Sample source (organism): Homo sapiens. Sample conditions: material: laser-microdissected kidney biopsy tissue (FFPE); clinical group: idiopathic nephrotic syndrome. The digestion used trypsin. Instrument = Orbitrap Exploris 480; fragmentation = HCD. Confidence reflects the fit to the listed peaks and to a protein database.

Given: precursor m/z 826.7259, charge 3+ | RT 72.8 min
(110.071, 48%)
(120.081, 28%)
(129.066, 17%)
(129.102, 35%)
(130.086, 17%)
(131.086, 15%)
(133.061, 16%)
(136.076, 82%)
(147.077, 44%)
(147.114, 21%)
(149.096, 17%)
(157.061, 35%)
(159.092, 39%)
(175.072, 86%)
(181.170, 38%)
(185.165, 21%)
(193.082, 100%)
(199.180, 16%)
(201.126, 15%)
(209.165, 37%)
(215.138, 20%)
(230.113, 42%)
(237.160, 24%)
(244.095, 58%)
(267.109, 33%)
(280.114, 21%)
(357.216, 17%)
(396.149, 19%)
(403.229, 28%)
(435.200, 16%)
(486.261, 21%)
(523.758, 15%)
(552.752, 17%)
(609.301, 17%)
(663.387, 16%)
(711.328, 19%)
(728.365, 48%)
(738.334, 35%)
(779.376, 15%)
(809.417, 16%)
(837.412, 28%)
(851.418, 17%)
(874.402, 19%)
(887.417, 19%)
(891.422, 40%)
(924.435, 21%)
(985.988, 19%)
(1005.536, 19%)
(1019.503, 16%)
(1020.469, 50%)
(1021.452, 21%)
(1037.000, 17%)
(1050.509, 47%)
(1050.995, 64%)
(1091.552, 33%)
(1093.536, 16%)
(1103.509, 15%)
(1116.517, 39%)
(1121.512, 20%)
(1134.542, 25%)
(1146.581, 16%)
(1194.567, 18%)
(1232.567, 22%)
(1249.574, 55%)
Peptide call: KDIENQYETQITQIEHEVSSS (99%)
Chemical formula: C104H164N28O42 | Calculated mass: 2477.1558 Da | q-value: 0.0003 | From protein: Keratin, type I cytoskeletal 9 (KRT9, P35527)
Peak assignments:
110.071 H immonium
136.076 Y immonium
175.072 y2-H2O
193.082 y2
215.138 internal IT
230.113 internal TQ
244.095 internal EN
267.109 internal EH
280.114 y3
357.216 b3
435.200 y8-H2O^2
486.261 b4
552.752 b9-NH3^2
711.328 b6-NH3
728.365 b6
874.402 b7-NH3
887.417 y8
891.422 b7
985.988 b16^2
1020.469 b8
1050.509 b17^2
1103.509 b9-H2O
1116.517 y10
1121.512 b9
1134.542 b19-H2O^2
1232.567 b10-NH3
1249.574 b10